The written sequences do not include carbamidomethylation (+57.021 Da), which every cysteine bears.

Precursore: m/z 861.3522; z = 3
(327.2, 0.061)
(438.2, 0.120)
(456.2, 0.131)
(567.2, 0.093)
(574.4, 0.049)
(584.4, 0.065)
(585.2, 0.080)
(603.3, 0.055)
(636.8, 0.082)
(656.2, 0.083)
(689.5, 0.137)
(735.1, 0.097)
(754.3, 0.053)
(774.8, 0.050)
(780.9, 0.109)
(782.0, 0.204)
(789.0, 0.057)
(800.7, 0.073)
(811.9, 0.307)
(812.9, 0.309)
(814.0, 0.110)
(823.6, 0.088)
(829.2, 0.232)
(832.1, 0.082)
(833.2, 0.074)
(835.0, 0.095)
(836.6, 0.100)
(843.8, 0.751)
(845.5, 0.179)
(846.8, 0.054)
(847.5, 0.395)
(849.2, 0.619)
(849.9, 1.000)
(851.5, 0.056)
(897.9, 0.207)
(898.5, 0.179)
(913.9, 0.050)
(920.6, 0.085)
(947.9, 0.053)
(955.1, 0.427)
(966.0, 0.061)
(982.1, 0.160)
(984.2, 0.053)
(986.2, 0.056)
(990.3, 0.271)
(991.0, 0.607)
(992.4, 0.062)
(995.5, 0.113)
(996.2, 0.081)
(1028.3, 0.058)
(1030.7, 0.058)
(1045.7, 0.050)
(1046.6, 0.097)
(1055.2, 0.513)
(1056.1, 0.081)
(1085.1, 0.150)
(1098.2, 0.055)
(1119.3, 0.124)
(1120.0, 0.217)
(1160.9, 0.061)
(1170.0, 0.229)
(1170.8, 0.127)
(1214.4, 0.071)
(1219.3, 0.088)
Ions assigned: 782.0 [y_13²⁺], 897.9 [y_15²⁺ +TM], 955.1 [y_16²⁺ +N], 990.3 [y_17²⁺ +A], 1055.2 [y_18²⁺ +E], 1119.3 [y_19²⁺ +E], 1170.0 [y_20²⁺ +T], 327.2 [b_3-H2O], 456.2 [b_4-H2O], 585.2 [b_5-H2O], 656.2 [b_6-H2O], 992.4 [a_9], 689.5 [y_11²⁺ or b_13²⁺], 847.5 [y_6 or y_14²⁺]
Proposed sequence: ENTEEANTMGQTANEDHFDWDK (0.90)
Mods: none | Molecular formula: C106H152N30O44S | Calculated monoisotopic mass: 2581.0299 Da | Share of listed intensity explained: 28% | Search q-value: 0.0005 | Protein match: Scm polycomb group protein like 2 (Scml2, B1AVB2) | Species: Mus musculus | Order not shown by the fragments: E1-N2, T8-M9, G10-K22

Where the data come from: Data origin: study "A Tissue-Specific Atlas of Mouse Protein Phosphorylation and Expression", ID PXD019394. Taxonomy: Mus musculus. The sample: run type: fraction series; material: testis; extract: phosphopeptides, SCX-IMAC enrichment; fraction: 10. Enzyme used for proteolysis: trypsin. Mass spectrometer: LTQ Orbitrap. Fragmentation method: CID. Fragment masses are of low resolution, good to about 0.5 m/z.